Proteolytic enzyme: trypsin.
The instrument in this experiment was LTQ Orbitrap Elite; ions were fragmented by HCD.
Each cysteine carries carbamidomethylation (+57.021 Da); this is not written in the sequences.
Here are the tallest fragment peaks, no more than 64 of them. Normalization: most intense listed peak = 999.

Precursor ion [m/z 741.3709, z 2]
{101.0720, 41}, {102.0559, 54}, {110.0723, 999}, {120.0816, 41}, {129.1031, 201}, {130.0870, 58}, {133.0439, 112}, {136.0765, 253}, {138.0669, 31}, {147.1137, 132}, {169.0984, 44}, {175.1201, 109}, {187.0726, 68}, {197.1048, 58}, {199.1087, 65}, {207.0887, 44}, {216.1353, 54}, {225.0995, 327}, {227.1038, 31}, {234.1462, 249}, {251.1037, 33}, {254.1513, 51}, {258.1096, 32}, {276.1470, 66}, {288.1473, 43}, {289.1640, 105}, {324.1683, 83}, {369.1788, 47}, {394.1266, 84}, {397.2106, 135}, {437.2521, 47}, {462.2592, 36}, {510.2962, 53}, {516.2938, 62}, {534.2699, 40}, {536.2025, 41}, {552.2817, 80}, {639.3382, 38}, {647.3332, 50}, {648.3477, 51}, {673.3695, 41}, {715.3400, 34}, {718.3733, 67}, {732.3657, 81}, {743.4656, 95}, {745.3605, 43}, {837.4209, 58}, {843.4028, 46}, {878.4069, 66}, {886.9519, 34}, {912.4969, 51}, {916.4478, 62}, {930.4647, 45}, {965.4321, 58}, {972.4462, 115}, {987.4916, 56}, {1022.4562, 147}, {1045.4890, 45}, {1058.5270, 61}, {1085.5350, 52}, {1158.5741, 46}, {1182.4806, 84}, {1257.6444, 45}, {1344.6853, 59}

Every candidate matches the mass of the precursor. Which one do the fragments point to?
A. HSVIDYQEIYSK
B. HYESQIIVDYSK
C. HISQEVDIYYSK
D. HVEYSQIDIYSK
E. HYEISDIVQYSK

Choice A, HSVIDYQEIYSK.

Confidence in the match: 0.99
Fragment annotation:
- imm(Q), 101.0720
- imm(E), 102.0559
- imm(H), 110.0723
- y1-H2O, 129.1031
- y1-NH3, 130.0870
- imm(Y), 136.0765
- y1, 147.1137
- a2, 197.1048
- b2-H2O, 207.0887
- y2-H2O, 216.1353
- b2, 225.0995
- y2, 234.1462
- YS internal, 251.1037
- QE internal, 258.1096
- b3, 324.1683
- y3, 397.2106
- b4, 437.2521
- y4, 510.2962
- b5-H2O, 534.2699
- DYQE internal, 536.2025
- b5, 552.2817
- y5, 639.3382
- b6, 715.3400
- prec-H2O²⁺, 732.3657
- b7, 843.4028
- y7, 930.4647
- b8, 972.4462
- y8, 1045.4890
- b9, 1085.5350
- y9, 1158.5741
- y10, 1257.6444
- y11, 1344.6853